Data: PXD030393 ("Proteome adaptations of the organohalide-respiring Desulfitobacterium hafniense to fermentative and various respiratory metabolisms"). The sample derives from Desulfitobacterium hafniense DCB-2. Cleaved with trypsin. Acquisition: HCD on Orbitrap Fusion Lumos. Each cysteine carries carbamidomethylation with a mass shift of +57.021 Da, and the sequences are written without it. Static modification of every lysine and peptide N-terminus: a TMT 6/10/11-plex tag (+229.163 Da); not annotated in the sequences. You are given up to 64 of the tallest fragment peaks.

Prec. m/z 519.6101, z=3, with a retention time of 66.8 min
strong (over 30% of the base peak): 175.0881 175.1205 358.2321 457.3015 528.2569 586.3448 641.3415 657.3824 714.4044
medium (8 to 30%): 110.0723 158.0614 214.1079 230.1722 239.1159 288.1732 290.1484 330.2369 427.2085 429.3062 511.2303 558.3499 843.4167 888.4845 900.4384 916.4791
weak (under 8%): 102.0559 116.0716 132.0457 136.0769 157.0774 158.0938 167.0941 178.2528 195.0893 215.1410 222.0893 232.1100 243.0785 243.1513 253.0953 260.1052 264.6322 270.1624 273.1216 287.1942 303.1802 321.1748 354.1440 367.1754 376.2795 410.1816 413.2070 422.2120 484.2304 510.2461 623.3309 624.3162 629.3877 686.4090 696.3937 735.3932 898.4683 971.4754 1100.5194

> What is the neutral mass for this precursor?
1555.808 Da, obtained as 3 × (m/z − 1.00728).

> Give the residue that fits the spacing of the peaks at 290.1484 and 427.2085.
The two peaks differ by 137.0601; this matches histidine (H), residue mass 137.0589.

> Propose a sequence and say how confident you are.
GAVEAGW(+15.99)ITHDR, probability 90%

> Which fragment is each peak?
102.0559 [imm E], 110.0723 [imm H], 158.0938 [y1-NH3], 175.1205 [y1], 214.1079 [y3^2], 215.1410 [int. IT], 230.1722 [tag ion], 232.1100 [int. GW(+15.99)-CO], 239.1159 [int. TH], 253.0953 [int. HD], 260.1052 [int. GW(+15.99)], 264.6322 [y4^2], 273.1216 [y2-NH3], 287.1942 [b1], 290.1484 [y2], 321.1748 [y5^2], 330.2369 [a2], 354.1440 [int. THD], 358.2321 [b2], 410.1816 [y3-NH3], 413.2070 [y6-H2O^2], 422.2120 [y6^2], 427.2085 [y3], 429.3062 [a3], 457.3015 [b3], 510.2461 [y4-H2O], 511.2303 [y4-NH3], 528.2569 [y4], 558.3499 [a4], 586.3448 [b4], 623.3309 [y5-H2O], 624.3162 [y5-NH3], 629.3877 [a5], 641.3415 [y5], 657.3824 [b5], 686.4090 [a6], 696.3937 [b6-H2O], 714.4044 [b6], 843.4167 [y6], 888.4845 [a7], 898.4683 [b7-H2O], 900.4384 [y7], 916.4791 [b7], 971.4754 [y8], 1100.5194 [y9]